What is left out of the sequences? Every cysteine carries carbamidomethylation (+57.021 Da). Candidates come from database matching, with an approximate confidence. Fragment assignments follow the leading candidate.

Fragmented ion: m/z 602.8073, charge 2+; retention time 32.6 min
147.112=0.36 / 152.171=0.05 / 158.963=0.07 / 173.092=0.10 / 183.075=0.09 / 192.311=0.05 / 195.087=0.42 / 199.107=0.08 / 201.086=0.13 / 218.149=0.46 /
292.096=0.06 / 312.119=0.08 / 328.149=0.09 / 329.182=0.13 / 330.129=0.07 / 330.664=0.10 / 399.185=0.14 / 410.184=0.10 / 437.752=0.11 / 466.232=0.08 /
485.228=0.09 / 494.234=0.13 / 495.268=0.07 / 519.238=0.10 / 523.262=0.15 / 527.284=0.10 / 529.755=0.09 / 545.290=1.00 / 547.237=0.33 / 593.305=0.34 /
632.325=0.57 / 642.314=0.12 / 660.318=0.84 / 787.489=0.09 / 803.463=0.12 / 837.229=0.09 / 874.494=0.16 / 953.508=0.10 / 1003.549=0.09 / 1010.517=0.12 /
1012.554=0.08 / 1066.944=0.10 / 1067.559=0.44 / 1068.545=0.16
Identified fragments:
y1+ +K 147.112
y2+ +A 218.149
y5+ +PTE 545.290
y9+ 953.508
y10+ +G 1010.517
y11+ +G 1067.559
b2+ +HG 195.087
b5+ +GTG 410.184
b6+ +H 547.237
b7+ +L 660.318
b7++ 330.664
b10++ +PTE 494.234
b11++ +A 529.755
y3-H2O+ 329.182
y5-H2O+ 527.284
b7-H2O+ 642.314
b10-H2O++ 485.228
a6+ 519.238
a7+ 632.325
int EA-CO 173.092
int EA-H2O 183.075
int PT 199.107
int EA 201.086
int PTE 328.149
int PTEA 399.185
Likeliest peptide: HGGTGHLPTEAK - 0.99
Elemental formula: C51H81N17O17; Error: +0.3 ppm; Matched intensity: 75%; Order not fixed by the main ion series: T4-G5, P8-E10

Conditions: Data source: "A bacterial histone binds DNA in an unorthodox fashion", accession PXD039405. Experimental condition: organism: Bdellovibrio bacteriovorus; material: cells; extract: whole cell extract; method: Q Exactive, HCD, 120 min gradient. The proteins had been digested by trypsin. The data were collected using HCD fragmentation.